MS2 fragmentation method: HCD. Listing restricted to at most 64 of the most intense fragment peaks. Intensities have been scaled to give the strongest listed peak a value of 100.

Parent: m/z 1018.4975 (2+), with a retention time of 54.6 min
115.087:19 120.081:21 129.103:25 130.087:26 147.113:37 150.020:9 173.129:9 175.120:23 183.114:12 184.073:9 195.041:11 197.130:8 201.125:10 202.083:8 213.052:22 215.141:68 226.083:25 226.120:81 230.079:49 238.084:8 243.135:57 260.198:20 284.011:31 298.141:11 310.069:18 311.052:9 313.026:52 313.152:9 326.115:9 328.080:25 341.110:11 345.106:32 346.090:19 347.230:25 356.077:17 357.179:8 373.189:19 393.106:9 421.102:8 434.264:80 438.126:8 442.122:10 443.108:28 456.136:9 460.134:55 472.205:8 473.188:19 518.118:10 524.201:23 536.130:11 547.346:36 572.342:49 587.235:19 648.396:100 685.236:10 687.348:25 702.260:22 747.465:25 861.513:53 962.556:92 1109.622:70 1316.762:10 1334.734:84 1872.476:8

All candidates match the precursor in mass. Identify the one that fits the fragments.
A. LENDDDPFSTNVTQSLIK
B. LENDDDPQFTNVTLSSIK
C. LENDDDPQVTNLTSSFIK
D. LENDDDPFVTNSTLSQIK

Candidate B. Looking at matched b and y ions, we get 8 for A, 16 for B, 9 for C and 8 for D.

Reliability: 99%
Interpreted peaks:
  147.113 y1
  260.198 y2
  347.230 y3
  434.264 y4
  547.346 y5
  648.396 y6
  747.465 y7
  861.513 y8
  962.556 y9
  1109.622 y10
  1334.734 y12
  243.135 b2
  357.179 b3
  472.205 b4
  587.235 b5
  702.260 b6
  129.103 y1-H2O
  130.087 y1-NH3
  685.236 b6-NH3
  215.141 a2
  173.129 int(VT-CO)
  183.114 int(VT-H2O)
  201.125 int(VT)
  202.083 int(ND-CO)
  226.120 int(PQ)
  230.079 int(ND)
  345.106 int(NDD)
  346.090 int(DDD)
  373.189 int(PQF)
  460.134 int(NDDD)
  687.348 int(PQFTNV)
  120.081 immonium F